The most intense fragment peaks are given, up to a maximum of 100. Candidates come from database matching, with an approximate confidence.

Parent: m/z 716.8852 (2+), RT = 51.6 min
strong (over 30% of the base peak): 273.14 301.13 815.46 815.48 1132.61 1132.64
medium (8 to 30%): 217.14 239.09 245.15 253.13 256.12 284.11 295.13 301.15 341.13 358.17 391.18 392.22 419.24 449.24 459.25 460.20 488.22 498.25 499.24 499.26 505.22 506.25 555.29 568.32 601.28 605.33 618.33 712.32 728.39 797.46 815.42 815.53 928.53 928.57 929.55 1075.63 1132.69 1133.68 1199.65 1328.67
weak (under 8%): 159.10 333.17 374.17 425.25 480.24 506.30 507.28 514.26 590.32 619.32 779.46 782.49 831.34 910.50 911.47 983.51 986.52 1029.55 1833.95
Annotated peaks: 392.22 [y4], 449.24 [y5], 506.25 [y6], 605.33 [y7], 815.46 [y9], 928.53 [y10], 1075.63 [y11], 1132.64 [y12], 301.13 [b2], 505.22 [b4], 797.46 [y9-H2O], 284.11 [b2-NH3], 341.13 [b3-NH3], 601.28 [b5-NH3], 910.50 [b8-NH3], 273.14 [a2], 391.18 [internal-WGF]
Peptide call: NWGFLPLVGGGSTK
Assignment confidence: 99%
Chemical formula: C67H101N17O18
Calculated mass: 1431.7510 Da
Error: +3.3 ppm
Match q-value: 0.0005
Measured neutral mass: 1431.756 Da
Residues whose order the peaks leave open: N1-W2, P6-L7, G11-K14

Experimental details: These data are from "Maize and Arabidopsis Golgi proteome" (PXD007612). The study covers Arabidopsis thaliana and Zea mays. Proteolysis was carried out with trypsin. Tandem mass spectra were obtained on TripleTOF 5600.